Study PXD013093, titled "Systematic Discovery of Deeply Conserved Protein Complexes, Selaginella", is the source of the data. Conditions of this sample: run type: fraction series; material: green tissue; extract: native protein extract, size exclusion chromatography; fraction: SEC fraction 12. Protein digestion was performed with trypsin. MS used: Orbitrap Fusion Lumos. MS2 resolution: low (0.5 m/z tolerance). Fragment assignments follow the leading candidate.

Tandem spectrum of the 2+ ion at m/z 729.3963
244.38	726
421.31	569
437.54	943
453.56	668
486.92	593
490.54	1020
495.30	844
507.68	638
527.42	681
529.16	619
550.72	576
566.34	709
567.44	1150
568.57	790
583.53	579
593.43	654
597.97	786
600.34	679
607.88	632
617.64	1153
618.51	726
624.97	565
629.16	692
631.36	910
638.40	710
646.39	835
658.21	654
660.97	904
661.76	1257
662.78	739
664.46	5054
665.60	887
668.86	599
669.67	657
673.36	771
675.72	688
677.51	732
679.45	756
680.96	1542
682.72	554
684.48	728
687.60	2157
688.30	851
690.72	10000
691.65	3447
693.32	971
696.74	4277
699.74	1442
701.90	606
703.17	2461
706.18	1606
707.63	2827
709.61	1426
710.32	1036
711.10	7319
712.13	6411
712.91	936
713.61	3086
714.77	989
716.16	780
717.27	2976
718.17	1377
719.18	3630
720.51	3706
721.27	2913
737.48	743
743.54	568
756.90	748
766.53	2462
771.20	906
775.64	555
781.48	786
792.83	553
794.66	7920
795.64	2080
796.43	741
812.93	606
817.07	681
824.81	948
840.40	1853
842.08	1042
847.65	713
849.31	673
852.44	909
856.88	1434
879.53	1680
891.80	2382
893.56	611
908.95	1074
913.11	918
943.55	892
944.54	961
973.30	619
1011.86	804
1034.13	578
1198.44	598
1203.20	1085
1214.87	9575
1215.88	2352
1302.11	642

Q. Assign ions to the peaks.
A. y2 +PK 244.38, y5 +PPE 567.44, y6 +P 664.46, b7 794.66, b8 +P 891.80, b11 +PPE 1214.87, y7-NH3 775.64, precursor-H2O(2+) 720.51, y6 13C 665.60, b7 13C 795.64, b11 13C 1215.88

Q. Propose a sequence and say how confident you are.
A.
- RVPAQNQPPPEPK	highly likely

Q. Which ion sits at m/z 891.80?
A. The peak at m/z 891.80 is assigned to b8, which represents the first 8 residues (RVPAQNQP), charge 1+.

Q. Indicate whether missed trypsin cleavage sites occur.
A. The number of missed sites is 1: after R1.